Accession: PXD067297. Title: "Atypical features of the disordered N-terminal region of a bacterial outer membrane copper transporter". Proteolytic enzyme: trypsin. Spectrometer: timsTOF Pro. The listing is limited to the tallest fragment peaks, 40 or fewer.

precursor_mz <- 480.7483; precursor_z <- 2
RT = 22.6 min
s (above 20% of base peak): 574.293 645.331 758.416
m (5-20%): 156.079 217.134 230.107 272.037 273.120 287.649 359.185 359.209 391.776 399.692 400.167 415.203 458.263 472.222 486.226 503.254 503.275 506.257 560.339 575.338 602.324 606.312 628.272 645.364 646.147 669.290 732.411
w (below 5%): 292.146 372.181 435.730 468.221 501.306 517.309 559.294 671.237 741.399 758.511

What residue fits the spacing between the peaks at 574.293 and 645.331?
Peak-to-peak difference 71.038; matches alanine (A), residue mass 71.037.

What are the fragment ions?
y4	503.25
y5 +A	574.29
y5++	287.65
y6 +A	645.33
y7 +L	758.42
y2-NH3	273.12
y3-NH3	372.18
y4-NH3	486.23
y7-NH3	741.40

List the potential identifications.
AMLAANVDR
Probability correct: 99%
Lower-ranked matches: none close

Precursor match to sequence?
The deviation from the calculated m/z of 480.7502 is -4.0 ppm.